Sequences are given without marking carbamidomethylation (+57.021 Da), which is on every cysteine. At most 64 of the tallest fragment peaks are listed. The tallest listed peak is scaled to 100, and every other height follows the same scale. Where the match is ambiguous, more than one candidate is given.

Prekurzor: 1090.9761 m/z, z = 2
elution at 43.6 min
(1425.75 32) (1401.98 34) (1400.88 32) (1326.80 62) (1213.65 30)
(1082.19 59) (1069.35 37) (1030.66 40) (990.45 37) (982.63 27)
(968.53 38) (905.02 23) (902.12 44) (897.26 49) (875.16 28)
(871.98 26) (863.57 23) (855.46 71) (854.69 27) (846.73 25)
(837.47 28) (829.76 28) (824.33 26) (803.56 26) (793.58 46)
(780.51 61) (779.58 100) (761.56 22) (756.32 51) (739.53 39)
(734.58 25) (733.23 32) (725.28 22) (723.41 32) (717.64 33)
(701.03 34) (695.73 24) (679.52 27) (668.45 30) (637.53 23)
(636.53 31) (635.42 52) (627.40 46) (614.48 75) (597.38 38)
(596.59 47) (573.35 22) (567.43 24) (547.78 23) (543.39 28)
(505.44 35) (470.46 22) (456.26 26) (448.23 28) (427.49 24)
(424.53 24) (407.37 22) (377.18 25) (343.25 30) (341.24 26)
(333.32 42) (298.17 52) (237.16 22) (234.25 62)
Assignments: 234.25 (y2 +SK); 333.32 (y3 +V); 448.23 (y4 +D); 505.44 (y5 +G); 668.45 (y6 +Y); 739.53 (y7 +A); 854.69 (y8 +D); 982.63 (y9 +Q); 1213.65 (y11 +CA); 1326.80 (y12 +I); 1425.75 (y13 +V); 846.73 (y15²⁺ +HE); 875.16 (y16²⁺ +G); 627.40 (b6); 756.32 (b7 +E); 855.46 (b8 +V); 968.53 (b9 +I); 837.47 (b8-H2O or y8-NH3); 1082.19 (precursor-H2O²⁺)
Rank 1: SDTEGHEVICAQDAYGDVSK [0.99]
Elemental formula: C89H137N25O37S
Bonds covered: 14 of 19
Precursor neutral mass: 2179.938 Da

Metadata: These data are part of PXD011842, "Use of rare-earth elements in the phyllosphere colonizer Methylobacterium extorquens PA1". The analysed material came from Methylorubrum extorquens PA1. Sample details: strain: PA1; material: bacterial cells. Enzyme used for proteolysis: trypsin. MS instrument: Orbitrap Fusion | fragmentation: HCD. Fragments were measured at unit resolution, so match them within 0.5 m/z.